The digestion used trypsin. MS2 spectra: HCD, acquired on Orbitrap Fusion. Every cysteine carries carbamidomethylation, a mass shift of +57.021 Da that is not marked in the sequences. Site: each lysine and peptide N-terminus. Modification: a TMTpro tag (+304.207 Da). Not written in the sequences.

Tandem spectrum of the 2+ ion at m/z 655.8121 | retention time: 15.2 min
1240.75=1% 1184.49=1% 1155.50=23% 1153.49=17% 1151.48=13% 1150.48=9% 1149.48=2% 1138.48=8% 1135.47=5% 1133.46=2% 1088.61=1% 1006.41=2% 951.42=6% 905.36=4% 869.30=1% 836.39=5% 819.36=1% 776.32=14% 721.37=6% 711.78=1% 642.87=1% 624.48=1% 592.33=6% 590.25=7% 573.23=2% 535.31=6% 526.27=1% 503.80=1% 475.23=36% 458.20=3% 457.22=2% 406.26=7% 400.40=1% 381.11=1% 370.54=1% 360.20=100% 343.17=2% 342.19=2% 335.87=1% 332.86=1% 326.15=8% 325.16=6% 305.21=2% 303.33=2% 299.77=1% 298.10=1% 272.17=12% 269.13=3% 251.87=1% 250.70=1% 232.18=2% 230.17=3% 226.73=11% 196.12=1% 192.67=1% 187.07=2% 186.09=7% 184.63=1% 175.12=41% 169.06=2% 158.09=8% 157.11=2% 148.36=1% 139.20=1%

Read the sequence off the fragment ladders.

The precursor ion at m/z 655.8121 carries charge 2+, so its neutral mass is 1309.610 Da.

y ions: C-terminus first, starting mass water plus a proton (19.018):
y1 175.12: +156.10 = R
y3 360.20: +185.08 = a gap, perhaps A + N, or G + Q
y4 475.23: +115.03 = D
y5 590.25: +115.02 = D
y? 776.32: +186.07 = a gap, perhaps W, or A + D, or E + G
y? 905.36: +129.04 = E
Gap from the last y ion to MH+: 405.26 = T with the terminal +304.21

b ions, from the N-terminus, starting at a proton (1.007):
b1 406.26: +405.25 = T with the terminal +304.21
b2 535.31: +129.05 = E
b3 592.33: +57.02 = G
b4 721.37: +129.04 = E
b5 836.39: +115.02 = D
b6 951.42: +115.03 = D
Subtract the last b ion from the whole peptide (MH+, less water): 341.19 = an open gap

Result: TEGEDD[185.08 Da]R, incomplete where a mass is shown.

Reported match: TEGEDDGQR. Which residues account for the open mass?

185.08 Da is GQ, whose residues add up to 185.080.
Peptide mass: 1309.607 Da (calculated).

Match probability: 99%
Matched peaks:
157.11: y1-H2O
158.09: y1-NH3
169.06: EG-H2O internal
175.12: y1
186.09: GQ internal
187.07: EG internal
305.21: whole tag
342.19: y3-H2O
343.17: y3-NH3
360.20: y3
406.26: b1
457.22: y4-H2O
458.20: y4-NH3
475.23: y4
535.31: b2
573.23: y5-NH3
590.25: y5
592.33: b3
721.37: b4
776.32: y7
836.39: b5
905.36: y8
951.42: b6